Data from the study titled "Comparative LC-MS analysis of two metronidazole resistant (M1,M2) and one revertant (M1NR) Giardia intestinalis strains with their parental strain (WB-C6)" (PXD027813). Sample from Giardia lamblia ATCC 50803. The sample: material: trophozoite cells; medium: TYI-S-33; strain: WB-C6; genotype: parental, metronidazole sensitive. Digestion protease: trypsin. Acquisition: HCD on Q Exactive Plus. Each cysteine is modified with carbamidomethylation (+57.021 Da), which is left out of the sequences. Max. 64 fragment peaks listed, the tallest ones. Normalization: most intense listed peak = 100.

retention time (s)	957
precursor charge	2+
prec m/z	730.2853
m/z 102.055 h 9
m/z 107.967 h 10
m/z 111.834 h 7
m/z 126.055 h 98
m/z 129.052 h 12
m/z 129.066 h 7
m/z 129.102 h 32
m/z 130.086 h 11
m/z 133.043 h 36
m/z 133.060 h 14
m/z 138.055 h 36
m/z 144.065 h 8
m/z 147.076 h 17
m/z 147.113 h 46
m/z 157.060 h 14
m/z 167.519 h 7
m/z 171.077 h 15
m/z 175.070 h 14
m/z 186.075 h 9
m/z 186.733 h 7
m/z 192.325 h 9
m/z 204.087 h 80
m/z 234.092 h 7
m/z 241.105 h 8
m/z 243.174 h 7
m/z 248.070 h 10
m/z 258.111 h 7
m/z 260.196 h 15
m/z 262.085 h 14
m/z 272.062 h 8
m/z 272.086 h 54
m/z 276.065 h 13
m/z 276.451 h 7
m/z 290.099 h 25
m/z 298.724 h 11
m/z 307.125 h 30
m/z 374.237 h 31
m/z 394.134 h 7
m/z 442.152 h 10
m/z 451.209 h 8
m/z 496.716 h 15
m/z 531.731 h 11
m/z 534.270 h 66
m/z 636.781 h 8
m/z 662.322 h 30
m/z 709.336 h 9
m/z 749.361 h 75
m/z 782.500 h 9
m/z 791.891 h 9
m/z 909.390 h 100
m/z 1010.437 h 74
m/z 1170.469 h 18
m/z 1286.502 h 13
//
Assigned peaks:
  129.10 y1-H2O
  130.09 y1-NH3
  133.04 C(cam) immonium
  147.08 a2
  147.11 y1
  157.06 b2-H2O
  175.07 b2
  234.09 internal CT-CO
  248.07 internal CS
  260.20 y2
  262.09 internal CT
  272.09 b3-H2O
  276.07 internal DC
  290.10 b3
  374.24 y3
  496.72 y8-H2O++
  534.27 y4
  662.32 y5
  749.36 y6
  909.39 y7
  1010.44 y8
  1170.47 y9
Leading candidate: SSDCTCSQCNLK
Certainty: high, 99%
Not ruled out: -
Modified residues: only the fixed ones | Molecular formula: C53H90N18O24S3 | Explained intensity: 60% | Backbone bonds with an ion: 10 of 11 | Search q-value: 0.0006 | Organism: Giardia intestinalis | Precursor neutral mass: 1458.556 Da | Termini: one end was not made by the enzyme | Order not shown by the fragments: none